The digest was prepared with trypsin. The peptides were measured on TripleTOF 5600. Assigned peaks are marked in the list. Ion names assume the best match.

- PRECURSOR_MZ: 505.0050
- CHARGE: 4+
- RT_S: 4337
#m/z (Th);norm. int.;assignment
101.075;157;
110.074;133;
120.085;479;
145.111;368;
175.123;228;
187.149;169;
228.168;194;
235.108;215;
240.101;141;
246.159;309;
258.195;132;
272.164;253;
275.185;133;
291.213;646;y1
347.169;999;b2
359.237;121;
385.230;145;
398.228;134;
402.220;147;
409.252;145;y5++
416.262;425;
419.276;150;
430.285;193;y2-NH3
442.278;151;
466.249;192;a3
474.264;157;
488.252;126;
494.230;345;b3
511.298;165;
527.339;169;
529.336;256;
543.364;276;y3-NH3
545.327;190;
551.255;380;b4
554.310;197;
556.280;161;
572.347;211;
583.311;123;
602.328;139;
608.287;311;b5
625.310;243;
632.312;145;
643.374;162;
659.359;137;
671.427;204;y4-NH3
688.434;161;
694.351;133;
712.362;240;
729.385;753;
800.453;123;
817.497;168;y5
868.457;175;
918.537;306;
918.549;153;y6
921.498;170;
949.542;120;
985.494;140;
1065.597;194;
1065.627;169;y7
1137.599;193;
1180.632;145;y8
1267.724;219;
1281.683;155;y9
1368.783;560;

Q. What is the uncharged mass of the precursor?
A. (m/z − 1.00728) × 4 = 2015.991 Da.

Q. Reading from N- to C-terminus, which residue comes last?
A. K, that is, lysine.

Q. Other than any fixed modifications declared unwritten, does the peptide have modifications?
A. Yep: an iTRAQ 4-plex tag on the N-terminus and an iTRAQ 4-plex tag on K15.

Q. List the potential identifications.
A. [+144.1021]-SDFGGQTDFTEQIRK[+144.1021]
Reliability: high

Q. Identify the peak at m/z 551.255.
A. m/z 551.255 is assigned as b4, that is, the first 4 residues (SDFG), charge 1+.

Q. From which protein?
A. Uncharacterized protein (DN052_09115, A0A2W1K1R0), residues 237 to 251; number of other genes with the same peptide: 1.